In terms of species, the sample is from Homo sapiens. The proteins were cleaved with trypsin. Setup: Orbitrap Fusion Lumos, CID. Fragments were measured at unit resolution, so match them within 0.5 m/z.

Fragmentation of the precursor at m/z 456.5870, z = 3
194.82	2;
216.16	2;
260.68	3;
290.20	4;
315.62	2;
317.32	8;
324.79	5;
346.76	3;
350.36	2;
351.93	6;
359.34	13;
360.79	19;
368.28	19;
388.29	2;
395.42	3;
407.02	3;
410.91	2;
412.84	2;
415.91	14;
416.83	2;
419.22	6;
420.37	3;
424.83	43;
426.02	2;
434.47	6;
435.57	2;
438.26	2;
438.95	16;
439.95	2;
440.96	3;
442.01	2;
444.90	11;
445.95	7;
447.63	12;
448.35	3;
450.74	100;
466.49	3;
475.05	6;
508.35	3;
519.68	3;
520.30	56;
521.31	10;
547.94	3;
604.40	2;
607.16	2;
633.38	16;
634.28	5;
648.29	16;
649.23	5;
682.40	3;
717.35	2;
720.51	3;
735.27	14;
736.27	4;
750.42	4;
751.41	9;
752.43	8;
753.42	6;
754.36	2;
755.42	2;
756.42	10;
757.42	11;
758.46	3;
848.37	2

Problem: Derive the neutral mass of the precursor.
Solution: 1366.739 Da [(m/z − 1.00728) × 3].

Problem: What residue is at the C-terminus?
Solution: R, that is, arginine.

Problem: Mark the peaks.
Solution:
* 290.20 = y(2)
* 324.79 = y(5)(2+)
* 359.34 = y(6)-18(2+)
* 360.79 = b(4)(2+)
* 368.28 = y(6)(2+)
* 415.91 = b(5)-18(2+) or y(7)-18(2+)
* 419.22 = y(3)
* 424.83 = y(7)(2+) or b(5)(2+)
* 450.74 = parent-18(3+)
* 520.30 = b(2) or y(4)
* 633.38 = b(3)
* 634.28 = b(3)+i
* 648.29 = y(5)
* 649.23 = y(5)+i
* 720.51 = b(4)
* 735.27 = y(6)
* 736.27 = y(6)+i
* 848.37 = y(7)

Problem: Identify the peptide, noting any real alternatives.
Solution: SK[TMTpro]LSQTEDR (prob. 95%)